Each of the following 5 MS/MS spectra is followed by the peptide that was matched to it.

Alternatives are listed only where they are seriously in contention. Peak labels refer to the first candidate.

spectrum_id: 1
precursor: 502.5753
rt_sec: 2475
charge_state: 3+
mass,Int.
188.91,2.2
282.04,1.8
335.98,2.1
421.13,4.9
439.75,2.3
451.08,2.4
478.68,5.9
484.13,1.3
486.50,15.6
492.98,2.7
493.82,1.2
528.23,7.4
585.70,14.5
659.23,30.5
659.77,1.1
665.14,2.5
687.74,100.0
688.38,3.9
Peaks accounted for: {"421.13": "y6^2", "478.68": "y7^2", "528.23": "y8^2", "585.70": "y9^2", "659.23": "y10^2", "687.74": "y11^2", "188.91": "b2", "335.98": "b3", "451.08": "b4", "665.14": "b6"}
Candidate sequences:
1. MGFDVDYDFLKR 99%
Mods: none
Cleavages seen: 6 of 11

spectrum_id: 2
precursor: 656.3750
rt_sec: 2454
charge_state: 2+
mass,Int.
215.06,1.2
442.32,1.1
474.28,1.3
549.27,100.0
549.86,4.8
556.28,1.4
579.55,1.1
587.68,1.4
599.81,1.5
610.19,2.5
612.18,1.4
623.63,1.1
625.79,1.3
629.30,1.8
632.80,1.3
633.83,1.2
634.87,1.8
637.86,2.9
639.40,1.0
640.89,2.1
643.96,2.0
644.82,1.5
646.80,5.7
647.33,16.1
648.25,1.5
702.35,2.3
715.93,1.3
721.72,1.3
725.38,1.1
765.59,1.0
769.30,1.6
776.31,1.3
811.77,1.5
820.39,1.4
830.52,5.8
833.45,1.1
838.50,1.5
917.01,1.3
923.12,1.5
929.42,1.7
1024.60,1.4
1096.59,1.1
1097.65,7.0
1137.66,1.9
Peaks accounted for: {"702.35": "y5", "830.52": "y6", "1097.65": "y9", "549.27": "y9^2", "610.19": "b6", "647.33": "precursor-H2O^2"}
Candidate sequences:
1. LTPAVQDLWLR 99%
Mods: none
Cleavages seen: 3 of 10

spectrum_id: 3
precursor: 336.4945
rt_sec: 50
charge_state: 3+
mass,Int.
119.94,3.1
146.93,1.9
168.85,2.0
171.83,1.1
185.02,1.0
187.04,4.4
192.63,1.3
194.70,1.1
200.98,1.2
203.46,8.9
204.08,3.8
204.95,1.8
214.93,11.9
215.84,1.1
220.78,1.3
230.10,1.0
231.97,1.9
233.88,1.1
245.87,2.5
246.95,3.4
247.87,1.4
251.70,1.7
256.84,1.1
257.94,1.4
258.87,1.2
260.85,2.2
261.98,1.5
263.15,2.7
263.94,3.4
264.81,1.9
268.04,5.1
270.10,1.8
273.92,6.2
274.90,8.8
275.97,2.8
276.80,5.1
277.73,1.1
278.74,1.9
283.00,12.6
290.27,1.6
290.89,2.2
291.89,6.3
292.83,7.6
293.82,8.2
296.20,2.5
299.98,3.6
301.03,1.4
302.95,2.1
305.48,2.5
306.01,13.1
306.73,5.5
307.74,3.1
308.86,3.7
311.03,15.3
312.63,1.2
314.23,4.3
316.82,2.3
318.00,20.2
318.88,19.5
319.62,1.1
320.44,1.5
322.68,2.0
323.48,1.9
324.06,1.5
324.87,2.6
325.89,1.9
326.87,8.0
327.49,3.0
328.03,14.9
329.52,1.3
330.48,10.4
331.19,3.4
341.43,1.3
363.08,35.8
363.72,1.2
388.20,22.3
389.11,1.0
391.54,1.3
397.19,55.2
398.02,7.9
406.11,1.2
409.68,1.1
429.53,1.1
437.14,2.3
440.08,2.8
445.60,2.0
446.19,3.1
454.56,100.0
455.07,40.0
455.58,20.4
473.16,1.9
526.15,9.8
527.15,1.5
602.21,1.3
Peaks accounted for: {"397.19": "y6^2", "454.56": "y7^2", "214.93": "b2", "388.20": "y3-H2O or y6-H2O^2", "330.48": "precursor-H2O^3"}
Candidate sequences:
1. VDEEEMKK 90%
Mods: none
Cleavages seen: 2 of 7

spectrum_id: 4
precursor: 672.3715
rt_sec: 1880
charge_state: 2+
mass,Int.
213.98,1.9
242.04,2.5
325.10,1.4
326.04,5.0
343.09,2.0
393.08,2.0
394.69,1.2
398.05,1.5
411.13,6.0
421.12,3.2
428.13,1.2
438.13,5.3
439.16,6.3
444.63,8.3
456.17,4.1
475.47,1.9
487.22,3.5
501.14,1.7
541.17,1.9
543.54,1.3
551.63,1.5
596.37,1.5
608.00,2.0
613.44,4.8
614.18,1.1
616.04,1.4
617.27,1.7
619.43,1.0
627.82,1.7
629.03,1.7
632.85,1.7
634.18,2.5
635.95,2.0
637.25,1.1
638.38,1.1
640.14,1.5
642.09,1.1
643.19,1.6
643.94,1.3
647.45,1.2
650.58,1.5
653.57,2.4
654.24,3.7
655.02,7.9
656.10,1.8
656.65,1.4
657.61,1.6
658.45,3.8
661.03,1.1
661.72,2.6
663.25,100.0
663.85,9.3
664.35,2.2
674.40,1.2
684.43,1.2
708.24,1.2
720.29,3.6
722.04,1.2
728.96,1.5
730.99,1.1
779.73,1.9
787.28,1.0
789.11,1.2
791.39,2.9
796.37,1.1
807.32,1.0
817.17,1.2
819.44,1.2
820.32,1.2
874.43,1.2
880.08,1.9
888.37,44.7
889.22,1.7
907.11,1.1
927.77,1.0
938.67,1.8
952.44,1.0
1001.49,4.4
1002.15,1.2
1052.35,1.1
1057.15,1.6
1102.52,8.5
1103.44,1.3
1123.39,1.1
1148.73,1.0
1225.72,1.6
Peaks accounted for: {"720.29": "y7", "791.39": "y8", "888.37": "y9", "444.63": "y9^2", "1001.49": "y10", "1102.52": "y11", "242.04": "b2", "456.17": "b4", "326.04": "b3-NH3", "438.13": "b4-H2O", "439.16": "b4-NH3", "663.25": "precursor-H2O^2", "889.22": "y9 13C", "1103.44": "y11 13C"}
Candidate sequences:
1. QLTLPATQCLAGK 99%
Mods: none
Cleavages seen: 5 of 12

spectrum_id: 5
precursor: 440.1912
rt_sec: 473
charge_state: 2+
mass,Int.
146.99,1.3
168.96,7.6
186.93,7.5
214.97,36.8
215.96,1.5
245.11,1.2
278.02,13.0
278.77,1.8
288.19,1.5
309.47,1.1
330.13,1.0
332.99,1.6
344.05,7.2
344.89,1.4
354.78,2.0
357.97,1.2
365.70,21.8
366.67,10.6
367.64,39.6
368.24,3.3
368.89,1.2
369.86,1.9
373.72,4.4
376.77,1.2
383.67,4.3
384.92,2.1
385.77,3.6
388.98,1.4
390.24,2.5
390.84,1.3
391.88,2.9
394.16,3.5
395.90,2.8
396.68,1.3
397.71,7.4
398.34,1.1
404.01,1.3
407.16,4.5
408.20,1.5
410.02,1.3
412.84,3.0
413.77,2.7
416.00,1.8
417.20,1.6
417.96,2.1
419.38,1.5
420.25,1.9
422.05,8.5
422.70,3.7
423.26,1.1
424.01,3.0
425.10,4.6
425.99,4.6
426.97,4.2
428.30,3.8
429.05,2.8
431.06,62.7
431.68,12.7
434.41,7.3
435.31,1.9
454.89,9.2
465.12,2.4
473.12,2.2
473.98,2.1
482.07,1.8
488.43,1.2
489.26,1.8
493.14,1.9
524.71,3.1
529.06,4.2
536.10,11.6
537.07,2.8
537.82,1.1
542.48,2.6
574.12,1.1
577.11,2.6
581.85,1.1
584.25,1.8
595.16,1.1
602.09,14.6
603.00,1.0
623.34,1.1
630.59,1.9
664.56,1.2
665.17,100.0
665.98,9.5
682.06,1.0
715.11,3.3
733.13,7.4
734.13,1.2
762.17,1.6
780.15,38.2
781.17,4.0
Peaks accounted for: {"278.02": "y2", "407.16": "y3", "536.10": "y4", "665.17": "y5", "780.15": "y6", "214.97": "b2", "344.05": "b3", "473.12": "b4", "602.09": "b5", "733.13": "b6", "715.11": "b6-H2O", "186.93": "a2", "431.06": "precursor-H2O^2", "408.20": "y3 13C", "537.07": "y4 13C", "603.00": "b5 13C", "665.98": "y5 13C", "734.13": "b6 13C", "781.17": "y6 13C"}
Candidate sequences:
1. VDEEEMK 99%
Mods: none
Cleavages seen: 6 of 6

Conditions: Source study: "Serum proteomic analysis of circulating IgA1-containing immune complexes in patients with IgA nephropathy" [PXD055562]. Source species: Homo sapiens. Digestion: trypsin. Mass spectrometer used: LTQ Orbitrap Velos. The fragment scans are low resolution (about ±0.5 m/z).